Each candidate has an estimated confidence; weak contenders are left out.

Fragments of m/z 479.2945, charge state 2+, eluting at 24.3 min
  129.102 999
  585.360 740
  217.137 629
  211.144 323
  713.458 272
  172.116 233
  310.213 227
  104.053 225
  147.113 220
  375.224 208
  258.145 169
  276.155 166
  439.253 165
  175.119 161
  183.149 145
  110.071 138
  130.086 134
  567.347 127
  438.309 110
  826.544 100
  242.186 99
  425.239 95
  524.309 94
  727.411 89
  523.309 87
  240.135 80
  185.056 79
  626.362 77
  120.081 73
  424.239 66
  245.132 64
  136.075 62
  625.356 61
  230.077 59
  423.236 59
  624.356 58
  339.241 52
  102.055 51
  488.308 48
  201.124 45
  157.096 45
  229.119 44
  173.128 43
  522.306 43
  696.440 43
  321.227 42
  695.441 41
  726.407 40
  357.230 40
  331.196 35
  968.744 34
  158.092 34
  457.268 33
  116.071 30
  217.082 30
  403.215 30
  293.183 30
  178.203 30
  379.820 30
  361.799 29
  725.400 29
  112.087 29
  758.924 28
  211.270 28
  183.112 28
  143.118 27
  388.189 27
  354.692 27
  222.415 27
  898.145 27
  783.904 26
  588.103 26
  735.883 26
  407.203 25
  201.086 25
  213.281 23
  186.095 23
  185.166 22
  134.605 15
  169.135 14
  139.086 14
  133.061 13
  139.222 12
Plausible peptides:
1) MLKPLVEK (very high)
PTMs: none; Chemical formula: C44H80N10O11S; Precursor mass error: +1.6 ppm; Explained intensity: 59%; Cleavages seen: 7 of 7; Neutral mass: 956.574 Da; Order taken from the database: none
Annotation:
mz,ion
102.055,immonium E
104.053,immonium M
129.102,y1-H2O
130.086,y1-NH3
147.113,y1
217.137,a2
245.132,b2
258.145,y2-H2O
276.155,y2
293.183,y5²⁺
310.213,internal PLV
339.241,internal LKP
357.230,y6²⁺
375.224,y3
438.309,internal KPLV
439.253,internal PLVE
488.308,y4
567.347,y5-H2O
585.360,y5
695.441,y6-H2O
713.458,y6
826.544,y7

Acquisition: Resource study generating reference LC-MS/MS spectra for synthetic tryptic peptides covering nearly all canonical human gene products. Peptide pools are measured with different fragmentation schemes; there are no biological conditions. Recorded for this sample: run type: standard. The method of fragmentation was HCD. Material: synthetic peptides.